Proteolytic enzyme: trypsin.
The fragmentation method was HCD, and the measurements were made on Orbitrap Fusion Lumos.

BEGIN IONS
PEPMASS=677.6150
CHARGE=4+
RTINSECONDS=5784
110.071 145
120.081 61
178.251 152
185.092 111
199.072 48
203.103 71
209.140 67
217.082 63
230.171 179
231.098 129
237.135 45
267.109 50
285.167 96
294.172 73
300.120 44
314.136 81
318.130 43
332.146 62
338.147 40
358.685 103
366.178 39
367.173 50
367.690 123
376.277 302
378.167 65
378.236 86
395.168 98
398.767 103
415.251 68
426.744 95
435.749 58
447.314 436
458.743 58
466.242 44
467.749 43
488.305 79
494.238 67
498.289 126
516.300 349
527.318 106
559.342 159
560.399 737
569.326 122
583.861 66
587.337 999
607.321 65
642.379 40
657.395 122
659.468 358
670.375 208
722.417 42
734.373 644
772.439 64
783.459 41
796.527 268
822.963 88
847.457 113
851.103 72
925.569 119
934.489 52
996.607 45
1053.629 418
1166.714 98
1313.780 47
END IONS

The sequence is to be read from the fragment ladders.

Precursor m/z = 677.6150, charge = 4+, neutral mass = 2706.431 Da.

Start at 19.018 (water plus a proton) and follow the y series from the C-terminus:
y1 376.277: +357.259 = K(+229.16)
y2 447.314: +71.037 = A
y3 560.399: +113.085 = L/I
y4 659.468: +99.069 = V
y5 796.527: +137.059 = H
y6 925.569: +129.042 = E
y7 996.607: +71.038 = A
y8 1053.629: +57.022 = G
y9 1166.714: +113.085 = L/I
y10 1313.780: +147.066 = F
From the last y ion to the whole peptide (MH+): 1393.66 = an unresolved gap

With a proton (1.007) as the starting point, the b ladder from the N-terminus reads:
b ion 415.251: +414.244 = tentatively A + N, or G + Q, after taking off the terminal +229.16, order unknown
b ion 516.300: +101.049 = T
b ion 587.337: +71.037 = A
b ion 734.373: +147.036 = M(+15.99)
b ion 847.457: +113.084 = L/I
b ion 934.489: +87.032 = S

From b 934.489, y 1313.780 and the neutral mass: 460.18 = an unresolved gap

From these steps alone: [414.244]TAM[+15.9949]LS[460.18]FLGAEHVLAK[+229.1629]. L stands for leucine or isoleucine, which have the same mass.

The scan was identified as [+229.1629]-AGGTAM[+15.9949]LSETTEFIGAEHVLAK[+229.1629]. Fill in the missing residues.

414.244 = [+229.1629]-AGG (calculated 414.243)
460.18 = ETTE (calculated 460.181)
Peptide mass: 2706.430 Da (calculated).

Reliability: near certain
Peak assignments:
mz,ion
376.277,y1
447.314,y2
560.399,y3
659.468,y4
796.527,y5
398.767,y5²⁺
925.569,y6
996.607,y7
1053.629,y8
527.318,y8²⁺
1166.714,y9
583.861,y9²⁺
1313.780,y10
657.395,y10²⁺
772.439,y12²⁺
822.963,y13²⁺
415.251,b3
516.300,b4
587.337,b5
734.373,b6
847.457,b7
934.489,b8
498.289,b4-H2O
569.326,b5-H2O
670.375,b6-CH4SO
783.459,b7-CH4SO
488.305,a4
559.342,a5
185.092,internal-TT-H2O
199.072,internal-SE-H2O
203.103,internal-TT
209.140,internal-HV-CO
217.082,internal-SE
231.098,internal-ET
237.135,internal-HV
267.109,internal-EH
300.120,internal-SET-H2O
314.136,internal-ETT-H2O
318.130,internal-SET
332.146,internal-ETT
338.147,internal-AEH
366.178,internal-EHV
378.167,internal-TEF
395.168,internal-GAEH
110.071,imm H
120.081,imm F
230.171,intact tag